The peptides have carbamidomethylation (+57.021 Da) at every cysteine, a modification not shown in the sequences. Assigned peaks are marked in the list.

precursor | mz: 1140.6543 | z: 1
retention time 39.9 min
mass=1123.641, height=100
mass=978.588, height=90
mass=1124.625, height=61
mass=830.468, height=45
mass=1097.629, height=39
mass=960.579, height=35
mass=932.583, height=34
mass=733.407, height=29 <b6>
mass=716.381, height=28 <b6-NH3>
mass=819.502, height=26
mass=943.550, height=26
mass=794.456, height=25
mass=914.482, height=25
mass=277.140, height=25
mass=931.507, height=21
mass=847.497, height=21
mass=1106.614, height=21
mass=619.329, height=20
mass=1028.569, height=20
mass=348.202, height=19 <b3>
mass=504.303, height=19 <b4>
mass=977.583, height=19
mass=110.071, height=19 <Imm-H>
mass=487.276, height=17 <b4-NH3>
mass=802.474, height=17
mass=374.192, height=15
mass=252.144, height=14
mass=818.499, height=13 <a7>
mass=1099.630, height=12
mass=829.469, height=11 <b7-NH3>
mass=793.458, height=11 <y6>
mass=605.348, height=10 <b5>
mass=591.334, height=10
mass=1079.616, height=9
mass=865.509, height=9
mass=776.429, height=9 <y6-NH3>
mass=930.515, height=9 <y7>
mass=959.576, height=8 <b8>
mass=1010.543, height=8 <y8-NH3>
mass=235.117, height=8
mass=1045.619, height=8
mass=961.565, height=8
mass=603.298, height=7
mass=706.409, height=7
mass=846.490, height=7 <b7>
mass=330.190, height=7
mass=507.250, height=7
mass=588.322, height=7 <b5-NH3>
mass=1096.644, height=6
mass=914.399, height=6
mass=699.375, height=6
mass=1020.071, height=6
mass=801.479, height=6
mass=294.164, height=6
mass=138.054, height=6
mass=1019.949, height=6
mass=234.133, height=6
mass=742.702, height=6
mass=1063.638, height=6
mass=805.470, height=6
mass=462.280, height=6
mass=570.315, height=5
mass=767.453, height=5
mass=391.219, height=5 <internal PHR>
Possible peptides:
- LPHRTQILY [0.99]
Mods: none; Precursor mass error: +1.7 ppm; Explained intensity: 21%; Bonds covered: 7 of 8; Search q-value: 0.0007; From protein: tRNA (adenine(58)-N(1))-methyltransferase catalytic subunit TRMT61A (TRMT61A, Q96FX7); Position in protein: 80-88; Order taken from the database: L1-P2

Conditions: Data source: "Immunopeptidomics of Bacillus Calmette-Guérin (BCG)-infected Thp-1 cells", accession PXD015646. The sample: organism: Homo sapiens infected with Mycobacterium bovis BCG; strain: THP-1; material: macrophage-like cells (PMA-differentiated); treatment: infection with BCG-GFP; extract: HLA class I-bound peptides (W6/32 immunoprecipitation); fraction: pooled odd HPLC fractions. Digestion enzyme: none used. Tandem mass spectra were obtained on Orbitrap Fusion Lumos.